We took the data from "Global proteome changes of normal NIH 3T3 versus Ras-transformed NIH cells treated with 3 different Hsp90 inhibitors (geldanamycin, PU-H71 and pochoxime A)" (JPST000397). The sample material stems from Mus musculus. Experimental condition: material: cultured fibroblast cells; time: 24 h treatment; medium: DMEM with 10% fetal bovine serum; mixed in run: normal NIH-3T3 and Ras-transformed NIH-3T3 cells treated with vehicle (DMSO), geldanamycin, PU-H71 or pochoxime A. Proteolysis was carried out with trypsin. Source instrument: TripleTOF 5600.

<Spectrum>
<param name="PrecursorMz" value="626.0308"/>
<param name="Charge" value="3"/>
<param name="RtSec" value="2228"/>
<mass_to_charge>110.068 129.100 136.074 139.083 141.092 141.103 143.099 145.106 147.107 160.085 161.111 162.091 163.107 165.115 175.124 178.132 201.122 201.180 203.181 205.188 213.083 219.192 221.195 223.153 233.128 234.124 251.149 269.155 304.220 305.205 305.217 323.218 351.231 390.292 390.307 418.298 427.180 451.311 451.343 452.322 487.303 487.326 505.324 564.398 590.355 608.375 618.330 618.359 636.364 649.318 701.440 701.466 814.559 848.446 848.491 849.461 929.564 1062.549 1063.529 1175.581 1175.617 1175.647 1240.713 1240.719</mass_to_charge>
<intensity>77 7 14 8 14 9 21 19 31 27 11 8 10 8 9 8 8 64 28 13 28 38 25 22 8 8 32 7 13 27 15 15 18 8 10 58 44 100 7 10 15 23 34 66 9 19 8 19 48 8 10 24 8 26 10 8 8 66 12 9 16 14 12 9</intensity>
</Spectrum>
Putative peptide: [+304.2054]-ISMPDVDLHIK[+304.2054] (low); [+304.2054]-ISMPDVDLHLK[+304.2054] (low)
The sequence fits with Ile and with Leu.
Annotation for the first candidate:
ion	m/z
imm(H)	110.068
internal-PD	213.083
internal-LH-28	223.153
internal-LH	251.149
y3^2	351.231
a1	390.307
b1	418.298
internal-PDVD	427.180
y1	451.311
b2-18	487.326
b2	505.324
y2	564.398
a3	608.375
b3-18	618.359
b3	636.364
y3	701.466
y4	814.559
b5	848.446
y5	929.564
b7	1062.549
b8	1175.617
y8	1240.719